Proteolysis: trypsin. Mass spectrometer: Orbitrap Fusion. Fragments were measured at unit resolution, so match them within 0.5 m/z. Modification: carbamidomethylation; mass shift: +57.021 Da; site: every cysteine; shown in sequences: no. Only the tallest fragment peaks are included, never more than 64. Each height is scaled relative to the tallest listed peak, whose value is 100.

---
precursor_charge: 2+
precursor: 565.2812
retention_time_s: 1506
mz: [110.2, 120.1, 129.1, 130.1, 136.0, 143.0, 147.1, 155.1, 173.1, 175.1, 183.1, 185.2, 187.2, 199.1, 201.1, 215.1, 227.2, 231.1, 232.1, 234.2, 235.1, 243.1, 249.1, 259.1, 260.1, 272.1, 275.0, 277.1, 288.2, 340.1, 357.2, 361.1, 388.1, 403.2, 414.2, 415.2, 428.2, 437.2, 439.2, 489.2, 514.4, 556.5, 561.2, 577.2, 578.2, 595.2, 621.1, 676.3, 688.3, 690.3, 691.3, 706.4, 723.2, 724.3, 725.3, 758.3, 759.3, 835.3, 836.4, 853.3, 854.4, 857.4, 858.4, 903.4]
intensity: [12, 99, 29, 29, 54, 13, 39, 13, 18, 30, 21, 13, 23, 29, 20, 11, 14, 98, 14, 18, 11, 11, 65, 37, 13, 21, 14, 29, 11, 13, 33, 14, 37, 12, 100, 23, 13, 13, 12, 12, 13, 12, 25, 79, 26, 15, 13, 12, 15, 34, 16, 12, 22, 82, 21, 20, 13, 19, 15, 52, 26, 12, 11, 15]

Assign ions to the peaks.
120.1  immonium F
129.1  y1-H2O
130.1  y1-NH3
136.0  immonium Y
147.1  y1
243.1  y2-NH3
249.1  a2
259.1  b2-H2O
277.1  b2
340.1  y3-NH3
357.2  y3
388.1  b3-H2O
414.2  y4
415.2  y4 M+1
556.5  precursor-H2O(2+)
577.2  y5
578.2  y5 M+1
688.3  a5
724.3  y6
725.3  y6 M+1
853.3  y7
854.4  y7 M+1

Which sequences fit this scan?
EFEFYGPIK, 99%

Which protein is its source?
U1 small nuclear ribonucleoprotein 70 kDa (snRNP-U1-70K, P17133, Drosophila melanogaster), residues 121 to 129.